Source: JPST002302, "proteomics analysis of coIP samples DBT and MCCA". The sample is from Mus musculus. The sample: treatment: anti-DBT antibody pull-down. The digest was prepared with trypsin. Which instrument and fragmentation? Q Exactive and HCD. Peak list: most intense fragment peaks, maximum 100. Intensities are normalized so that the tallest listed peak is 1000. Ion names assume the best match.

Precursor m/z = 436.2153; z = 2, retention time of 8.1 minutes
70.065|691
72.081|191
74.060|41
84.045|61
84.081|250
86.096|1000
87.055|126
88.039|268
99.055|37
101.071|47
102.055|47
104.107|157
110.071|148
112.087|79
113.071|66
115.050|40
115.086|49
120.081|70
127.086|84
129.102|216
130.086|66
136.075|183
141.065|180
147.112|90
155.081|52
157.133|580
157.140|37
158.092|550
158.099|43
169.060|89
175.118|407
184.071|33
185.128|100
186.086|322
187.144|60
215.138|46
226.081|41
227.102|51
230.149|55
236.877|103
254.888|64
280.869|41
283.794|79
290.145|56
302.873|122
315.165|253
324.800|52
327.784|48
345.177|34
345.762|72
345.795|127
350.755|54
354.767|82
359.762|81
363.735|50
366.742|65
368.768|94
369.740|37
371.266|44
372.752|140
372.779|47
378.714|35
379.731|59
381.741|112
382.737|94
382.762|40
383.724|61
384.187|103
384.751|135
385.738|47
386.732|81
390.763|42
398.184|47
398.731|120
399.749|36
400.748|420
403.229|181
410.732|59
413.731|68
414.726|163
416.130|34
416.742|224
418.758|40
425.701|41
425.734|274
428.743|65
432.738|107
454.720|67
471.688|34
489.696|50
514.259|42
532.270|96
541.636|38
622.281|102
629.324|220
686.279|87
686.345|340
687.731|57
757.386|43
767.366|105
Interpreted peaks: 175.12 is y(1) +R, 290.15 is y(2) +D, 403.23 is y(3) +I, 532.27 is y(4) +Q(+0.98), 629.32 is y(5) +P, 315.17 is y(5)^2+, 686.35 is y(6) +G, 757.39 is y(7) +A, 186.09 is b(2) +NA, 514.26 is y(4)-H2O, 169.06 is b(2)-NH3, 226.08 is b(3)-NH3, 87.06 is a(1), 158.09 is a(2), 70.07 is imm P, 86.10 is imm L/I, 88.04 is imm D, 112.09 is imm R-NH3
Ranking:
- NAGPQ(+0.98)IDR | 0.99
Modified residues: deamidation on Q5
Calculated monoisotopic mass: 870.4195 Da
Explained intensity: 39%
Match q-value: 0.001
Observed mass: 870.416 Da
Residues the ladder does not order: none